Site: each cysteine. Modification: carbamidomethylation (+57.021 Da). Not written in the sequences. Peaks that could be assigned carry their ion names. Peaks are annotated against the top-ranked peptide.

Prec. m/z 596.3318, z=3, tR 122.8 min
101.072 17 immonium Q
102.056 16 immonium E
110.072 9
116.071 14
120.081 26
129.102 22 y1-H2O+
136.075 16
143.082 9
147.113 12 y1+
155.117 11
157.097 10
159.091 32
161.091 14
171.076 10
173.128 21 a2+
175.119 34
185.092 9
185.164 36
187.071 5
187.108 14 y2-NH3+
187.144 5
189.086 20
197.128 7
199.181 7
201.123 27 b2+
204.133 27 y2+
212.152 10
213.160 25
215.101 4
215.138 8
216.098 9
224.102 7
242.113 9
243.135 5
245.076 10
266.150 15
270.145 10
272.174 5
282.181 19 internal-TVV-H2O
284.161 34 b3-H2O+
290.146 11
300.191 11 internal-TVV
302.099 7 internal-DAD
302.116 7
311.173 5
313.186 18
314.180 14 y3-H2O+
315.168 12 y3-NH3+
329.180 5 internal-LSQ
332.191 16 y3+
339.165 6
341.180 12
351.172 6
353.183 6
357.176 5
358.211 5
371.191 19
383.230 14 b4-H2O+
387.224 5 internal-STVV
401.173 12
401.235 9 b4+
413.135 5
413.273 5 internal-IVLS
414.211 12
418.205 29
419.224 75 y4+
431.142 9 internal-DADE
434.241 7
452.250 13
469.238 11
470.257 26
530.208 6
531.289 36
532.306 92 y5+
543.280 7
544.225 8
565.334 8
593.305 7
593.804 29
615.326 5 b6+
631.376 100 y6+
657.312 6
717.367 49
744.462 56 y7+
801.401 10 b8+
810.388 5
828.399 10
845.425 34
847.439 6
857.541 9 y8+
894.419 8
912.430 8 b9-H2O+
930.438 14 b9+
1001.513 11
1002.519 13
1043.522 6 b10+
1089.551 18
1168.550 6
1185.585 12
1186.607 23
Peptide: LSTVVDADEIIVLSQGK
How sure: 99%
Mods: none | Chemical formula: C78H135N19O28 | Theoretical neutral mass: 1785.9724 Da | Protein match: Iron-sulfur clusters transporter ABCB7, mitochondrial (Abcb7, Q61102) | Location: 667-683

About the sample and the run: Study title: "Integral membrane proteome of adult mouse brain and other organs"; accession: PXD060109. This sample is of Mus musculus origin. Sample conditions: genotype: wild type; material: spleen; extract: integral membrane fraction (carbonate-extracted); time: adult. The proteins were cleaved with trypsin.